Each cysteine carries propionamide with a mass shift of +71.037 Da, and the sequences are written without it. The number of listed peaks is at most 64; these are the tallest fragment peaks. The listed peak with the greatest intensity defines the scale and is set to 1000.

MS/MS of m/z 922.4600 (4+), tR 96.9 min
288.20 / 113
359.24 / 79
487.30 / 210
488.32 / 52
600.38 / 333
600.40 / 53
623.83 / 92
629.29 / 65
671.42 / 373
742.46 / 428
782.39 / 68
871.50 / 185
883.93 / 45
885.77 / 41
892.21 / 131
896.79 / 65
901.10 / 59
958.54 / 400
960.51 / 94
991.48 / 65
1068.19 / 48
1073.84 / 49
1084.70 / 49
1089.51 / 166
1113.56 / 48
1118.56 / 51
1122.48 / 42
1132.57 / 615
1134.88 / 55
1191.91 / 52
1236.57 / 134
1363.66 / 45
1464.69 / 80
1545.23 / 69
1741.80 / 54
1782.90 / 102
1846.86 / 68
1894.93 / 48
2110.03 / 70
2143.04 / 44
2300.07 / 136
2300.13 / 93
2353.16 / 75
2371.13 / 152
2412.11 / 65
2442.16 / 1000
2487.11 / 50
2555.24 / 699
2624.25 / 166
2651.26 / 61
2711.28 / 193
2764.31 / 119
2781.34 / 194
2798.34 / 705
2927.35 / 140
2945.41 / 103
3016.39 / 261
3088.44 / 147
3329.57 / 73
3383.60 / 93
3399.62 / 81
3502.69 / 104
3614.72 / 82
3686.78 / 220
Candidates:
1) LADDVDLEQVANETHGHVGADLAALCSEAALQAIR (0.90)
Modifications: only the fixed ones; Formula: C155H252N46O56S; Precursor error: +2.8 ppm; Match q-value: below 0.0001; Order taken from the database: D3-D6, L7-Q9, V10-L22, I34-R35
Interpreted peaks: y2 = 288.20; y3 = 359.24; y4 = 487.30; y5 = 600.38; b6 = 629.29; y6 = 671.42; y7 = 742.46; y8 = 871.50; y26^3 = 896.79; y9 = 958.54; y10 = 1132.57; y34^3 = 1191.91; b28-NH3^2 = 1464.69; b22 = 2300.07; b23 = 2371.13; b24 = 2442.16; b25 = 2555.24; b26-H2O = 2711.28; b27-H2O = 2798.34; b28-H2O = 2927.35; b28 = 2945.41; b29 = 3016.39; b33 = 3399.62; y33 = 3502.69

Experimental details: Species: Homo sapiens. Conditions of this sample: material: cerebral cortex; clinical group: Alzheimer disease; extract: sarkosyl-insoluble fraction. Proteolysis was carried out with trypsin. Tandem mass spectra were obtained on timsTOF Pro.